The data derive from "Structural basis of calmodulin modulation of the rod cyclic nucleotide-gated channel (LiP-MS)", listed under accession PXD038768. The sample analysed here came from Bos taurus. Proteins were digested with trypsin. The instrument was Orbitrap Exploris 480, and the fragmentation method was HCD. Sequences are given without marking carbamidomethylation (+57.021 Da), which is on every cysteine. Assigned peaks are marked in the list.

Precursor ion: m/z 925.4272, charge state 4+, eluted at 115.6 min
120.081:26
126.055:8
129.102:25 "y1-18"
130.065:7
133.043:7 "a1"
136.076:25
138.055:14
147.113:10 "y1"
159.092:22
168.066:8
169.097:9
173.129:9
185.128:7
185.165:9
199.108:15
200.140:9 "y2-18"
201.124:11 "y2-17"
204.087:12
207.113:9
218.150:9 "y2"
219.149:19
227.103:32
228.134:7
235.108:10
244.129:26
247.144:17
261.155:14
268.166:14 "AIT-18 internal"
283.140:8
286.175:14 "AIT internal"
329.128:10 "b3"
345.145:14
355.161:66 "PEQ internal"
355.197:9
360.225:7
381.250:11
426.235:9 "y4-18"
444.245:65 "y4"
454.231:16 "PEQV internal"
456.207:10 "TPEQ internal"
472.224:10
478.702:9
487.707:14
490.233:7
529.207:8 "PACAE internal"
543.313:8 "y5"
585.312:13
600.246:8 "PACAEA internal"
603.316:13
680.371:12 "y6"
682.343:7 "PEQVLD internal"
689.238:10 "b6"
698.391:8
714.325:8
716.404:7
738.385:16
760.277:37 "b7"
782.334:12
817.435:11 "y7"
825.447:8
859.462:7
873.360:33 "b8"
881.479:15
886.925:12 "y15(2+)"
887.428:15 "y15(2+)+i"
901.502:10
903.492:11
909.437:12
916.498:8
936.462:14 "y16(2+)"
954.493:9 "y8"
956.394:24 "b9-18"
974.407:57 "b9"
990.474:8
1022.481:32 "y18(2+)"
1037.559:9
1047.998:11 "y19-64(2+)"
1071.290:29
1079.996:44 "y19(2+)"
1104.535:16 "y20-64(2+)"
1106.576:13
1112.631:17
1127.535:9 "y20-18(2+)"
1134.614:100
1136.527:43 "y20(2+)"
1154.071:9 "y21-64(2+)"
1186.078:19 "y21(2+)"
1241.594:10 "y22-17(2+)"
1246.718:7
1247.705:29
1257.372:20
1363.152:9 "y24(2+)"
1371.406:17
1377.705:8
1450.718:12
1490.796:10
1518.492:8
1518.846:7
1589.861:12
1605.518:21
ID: CPACAEAITPEQVLDGDVNELTDM[Oxidation]VHHHVPEAK - 0.99
Modifications: oxidation on M24 | Calculated mass: 3697.6811 Da | Precursor mass error: -0.4 ppm | Explained intensity: 46% | Bond coverage: 18 of 32 | Order not shown by the fragments: C1-A3, C4-E6, P10-Q12, G16-D17, N19-V25, P30-E31